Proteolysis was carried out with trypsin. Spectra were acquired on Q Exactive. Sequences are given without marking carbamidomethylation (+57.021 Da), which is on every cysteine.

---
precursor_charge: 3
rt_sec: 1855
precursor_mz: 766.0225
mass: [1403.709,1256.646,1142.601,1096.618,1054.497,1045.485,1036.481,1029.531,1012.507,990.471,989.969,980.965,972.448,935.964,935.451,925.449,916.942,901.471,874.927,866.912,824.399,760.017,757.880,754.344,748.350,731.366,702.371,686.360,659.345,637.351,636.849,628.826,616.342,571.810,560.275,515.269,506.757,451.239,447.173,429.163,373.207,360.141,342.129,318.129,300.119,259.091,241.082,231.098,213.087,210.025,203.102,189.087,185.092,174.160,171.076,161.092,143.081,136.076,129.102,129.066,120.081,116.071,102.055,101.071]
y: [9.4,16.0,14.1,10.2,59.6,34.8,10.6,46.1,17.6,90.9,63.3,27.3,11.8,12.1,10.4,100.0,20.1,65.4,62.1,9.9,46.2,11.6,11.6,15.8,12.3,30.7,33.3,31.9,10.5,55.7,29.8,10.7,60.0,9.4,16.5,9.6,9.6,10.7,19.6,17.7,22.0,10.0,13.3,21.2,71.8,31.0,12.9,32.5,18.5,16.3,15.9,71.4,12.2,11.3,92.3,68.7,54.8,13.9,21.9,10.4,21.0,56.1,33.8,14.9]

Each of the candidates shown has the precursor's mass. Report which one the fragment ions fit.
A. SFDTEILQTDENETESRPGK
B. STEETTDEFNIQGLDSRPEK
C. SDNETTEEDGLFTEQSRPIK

Best fit: B
The number of matched b and y ions is 0 for A, 21 for B and 1 for C.

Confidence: 0.99
Interpreted peaks: imm Q (101.07) | imm E (102.06) | imm F (120.08) | y1-H2O (129.10) | a2 (161.09) | b2-H2O (171.08) | int. TT-H2O (185.09) | b2 (189.09) | int. TT (203.10) | int. TE-H2O (213.09) | int. TE (231.10) | int. EE-H2O (241.08) | int. EE (259.09) | b3-H2O (300.12) | b3 (318.13) | int. TEE-H2O (342.13) | int. TEE (360.14) | y3 (373.21) | b4-H2O (429.16) | b4 (447.17) | y8²⁺ (451.24) | y9-NH3²⁺ (506.76) | y9²⁺ (515.27) | y10²⁺ (571.81) | y5 (616.34) | y11²⁺ (628.83) | y12²⁺ (702.37) | y6 (731.37) | y13-H2O²⁺ (757.88) | p-H2O³⁺ (760.02) | y14²⁺ (824.40) | y15²⁺ (874.93) | y8 (901.47) | y16-NH3²⁺ (916.94) | y16²⁺ (925.45) | y17-H2O²⁺ (980.97) | y17²⁺ (989.97) | y17²⁺ iso1 (990.47) | y9-NH3 (1012.51) | y9 (1029.53) | y18-H2O²⁺ (1045.49) | y18²⁺ (1054.50) | y10 (1142.60) | y11 (1256.65) | y12 (1403.71)